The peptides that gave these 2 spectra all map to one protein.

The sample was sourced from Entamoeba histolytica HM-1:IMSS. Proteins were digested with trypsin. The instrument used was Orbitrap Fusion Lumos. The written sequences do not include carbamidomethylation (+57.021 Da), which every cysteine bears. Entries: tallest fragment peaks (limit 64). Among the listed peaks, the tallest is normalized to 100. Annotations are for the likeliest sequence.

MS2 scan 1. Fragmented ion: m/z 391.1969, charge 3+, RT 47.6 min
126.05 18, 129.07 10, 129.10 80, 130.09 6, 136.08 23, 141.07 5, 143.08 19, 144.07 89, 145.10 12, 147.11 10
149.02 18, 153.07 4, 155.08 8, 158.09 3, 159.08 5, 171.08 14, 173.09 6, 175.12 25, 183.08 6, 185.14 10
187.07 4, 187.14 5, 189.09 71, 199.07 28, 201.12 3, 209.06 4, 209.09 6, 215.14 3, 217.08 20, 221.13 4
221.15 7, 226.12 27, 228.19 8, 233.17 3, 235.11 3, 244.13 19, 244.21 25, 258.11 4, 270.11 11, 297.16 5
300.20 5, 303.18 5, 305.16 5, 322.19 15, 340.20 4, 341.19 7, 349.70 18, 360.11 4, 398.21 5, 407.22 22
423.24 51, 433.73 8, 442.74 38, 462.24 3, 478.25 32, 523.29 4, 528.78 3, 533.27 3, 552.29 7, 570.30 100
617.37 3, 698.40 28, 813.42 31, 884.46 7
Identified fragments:
- y1, 175.12
- y2, 322.19
- y3, 423.24
- y4, 570.30
- y5, 698.40
- y5^2, 349.70
- y6, 813.42
- y6^2, 407.22
- y7, 884.46
- y7^2, 442.74
- y8^2, 478.25
- y9^2, 528.78
- b2, 217.08
- y1-17, 158.09
- y2-17, 305.16
- y4-18, 552.29
- y5-17^2, 341.19
- y6-18^2, 398.21
- y7-18^2, 433.73
- b2-18, 199.07
- b3-18, 270.11
- a2, 189.09
- int. AA, 143.08
- int. TA-28, 145.10
- int. TA-18, 155.08
- int. AD-28, 159.08
- int. TA, 173.09
- int. AD, 187.07
- int. DK, 244.13
- int. AAD, 258.11
- int. ADKF, 462.24
Best hit: DTAADKFTFR (99%)

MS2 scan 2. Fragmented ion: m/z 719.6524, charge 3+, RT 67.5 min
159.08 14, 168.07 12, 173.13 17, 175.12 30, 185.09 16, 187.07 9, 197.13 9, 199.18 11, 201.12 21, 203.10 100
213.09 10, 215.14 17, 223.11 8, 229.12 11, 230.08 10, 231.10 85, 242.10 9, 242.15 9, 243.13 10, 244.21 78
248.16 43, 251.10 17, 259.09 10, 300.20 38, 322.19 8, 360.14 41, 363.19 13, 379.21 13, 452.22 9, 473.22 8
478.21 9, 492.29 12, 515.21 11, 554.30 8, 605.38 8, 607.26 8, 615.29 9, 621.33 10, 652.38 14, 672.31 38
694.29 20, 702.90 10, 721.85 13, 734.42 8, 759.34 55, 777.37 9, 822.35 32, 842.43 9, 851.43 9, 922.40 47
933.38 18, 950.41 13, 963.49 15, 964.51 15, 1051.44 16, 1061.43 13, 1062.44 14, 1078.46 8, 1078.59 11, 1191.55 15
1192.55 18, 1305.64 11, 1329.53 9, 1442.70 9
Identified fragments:
- y1, 175.12
- y3, 452.22
- y4, 615.29
- y5, 672.31
- y6, 759.34
- y7, 922.40
- y8, 1051.44
- y10, 1329.53
- b2, 187.07
- b5, 515.21
- a2, 159.08
Best hit: GEDNVSLIDYEYSGYNYR (99%)

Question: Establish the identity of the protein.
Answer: ethanolamine kinase (EHI_152340, C4LSS1).

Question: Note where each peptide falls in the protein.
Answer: DTAADKFTFR (81-90), GEDNVSLIDYEYSGYNYR (254-271).

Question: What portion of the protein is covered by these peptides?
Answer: They cover 7% of the protein, 28 of its 383 residues.